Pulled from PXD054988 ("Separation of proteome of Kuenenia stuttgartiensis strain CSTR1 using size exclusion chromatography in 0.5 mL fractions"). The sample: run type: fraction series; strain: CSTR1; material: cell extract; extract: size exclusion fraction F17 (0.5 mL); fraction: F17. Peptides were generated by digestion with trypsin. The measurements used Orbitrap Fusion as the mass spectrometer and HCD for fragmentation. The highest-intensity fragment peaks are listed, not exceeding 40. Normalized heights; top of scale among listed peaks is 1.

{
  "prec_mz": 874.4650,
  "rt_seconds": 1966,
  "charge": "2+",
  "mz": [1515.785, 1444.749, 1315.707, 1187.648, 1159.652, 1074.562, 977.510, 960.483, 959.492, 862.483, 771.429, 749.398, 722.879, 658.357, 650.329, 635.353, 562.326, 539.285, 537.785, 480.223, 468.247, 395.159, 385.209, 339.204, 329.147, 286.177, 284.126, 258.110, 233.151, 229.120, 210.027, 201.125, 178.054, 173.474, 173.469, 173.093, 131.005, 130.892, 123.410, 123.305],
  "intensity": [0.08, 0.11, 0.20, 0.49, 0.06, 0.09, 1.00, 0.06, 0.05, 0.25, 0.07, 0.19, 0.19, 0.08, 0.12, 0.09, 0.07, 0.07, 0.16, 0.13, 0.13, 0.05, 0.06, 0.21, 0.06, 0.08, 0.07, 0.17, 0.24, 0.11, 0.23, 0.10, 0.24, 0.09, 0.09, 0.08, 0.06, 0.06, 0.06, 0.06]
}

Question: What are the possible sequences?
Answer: DIVGIHNLDPLQEATL, 99%

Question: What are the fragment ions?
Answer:
  173.093 int AT
  201.125 a2+
  229.120 b2+
  233.151 y2+
  258.110 int QE
  286.177 y3-H2O+
  329.147 int QEA
  339.204 int PLQ
  385.209 b4+
  468.247 int PLQE
  480.223 int HNLD
  537.785 b10++
  539.285 int PLQEA
  635.353 b6+
  658.357 b12++
  722.879 b13++
  749.398 b7+
  771.429 y7+
  862.483 b8+
  959.492 b9-H2O+
  960.483 b9-NH3+
  977.510 b9+
  1074.562 b10+
  1159.652 a11+
  1187.648 b11+
  1315.707 b12+
  1444.749 b13+
  1515.785 b14+

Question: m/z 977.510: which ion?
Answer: The peak at m/z 977.510 comes from b9+, that is, the first 9 residues (DIVGIHNLD), charge 1+.

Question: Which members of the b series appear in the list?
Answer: b2, b4, b6, b7, b8, b9, b10, b11, b12, b13 and b14.

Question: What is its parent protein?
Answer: Hemerythrin HHE cation binding domain protein (KsCSTR_40340, Q1Q7N9, Kuenenia stuttgartiensis), residues 42 to 57.

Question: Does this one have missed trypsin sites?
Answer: No.